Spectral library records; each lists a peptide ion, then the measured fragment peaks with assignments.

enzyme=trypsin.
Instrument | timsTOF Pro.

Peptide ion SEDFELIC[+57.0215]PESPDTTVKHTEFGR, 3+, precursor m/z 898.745
332.10:63 "b3"
332.11:52
392.14:47 "internal EDF"
451.18:34 "a4"
479.18:39 "b4"
505.23:42 "internal DFEL"
580.22:34 "a5"
588.30:26 "y10^2"
590.21:73 "b5-18"
608.22:198 "b5"
618.31:52
693.31:35
703.29:58 "b6-18"
721.30:281 "b6"
806.39:37 "a7"
834.39:196 "b7"
851.07:30
881.33:37
894.31:29
994.41:72 "b8"
1387.68:69 "y12"
1474.71:68 "y13"
1603.75:61 "y14"
1682.80:37 "y15-18"
1700.81:503 "y15"
1787.69:23
1842.82:52 "y16-18"
1860.84:1000 "y16"
1973.92:377 "y17"
2087.01:322 "y18"
2216.04:162 "y19"
2363.11:72 "y20"
2430.04:47
2447.13:40
2478.14:137 "y21"
2554.20:60
2675.23:32
2694.23:270
2696.23:166
2696.31:58
Est. probability: 0.99

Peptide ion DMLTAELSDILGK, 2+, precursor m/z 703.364
219.08:307 "a2"
300.15:125
314.17:79 "internal AEL"
332.84:75
346.17:82
360.16:209 "b3"
385.17:110
394.21:74
402.20:87
408.26:82
412.18:75
437.74:97 "y8^2"
445.19:83 "internal ELSD"
457.22:75
461.21:138 "b4"
485.24:92
514.23:135 "b5-18"
532.24:120 "b5"
544.21:79
545.33:134 "y5"
571.33:323 "y11-18^2"
585.75:115
601.31:83
617.28:195
623.34:108
632.36:447 "y6"
660.73:85
695.37:94
730.35:155
733.43:92
745.45:271
746.45:172
854.40:75
874.49:750 "y8"
945.52:751 "y9"
992.61:85
993.61:115
1046.57:1000 "y10"
1142.64:89
1159.65:121 "y11"
Est. probability: 0.99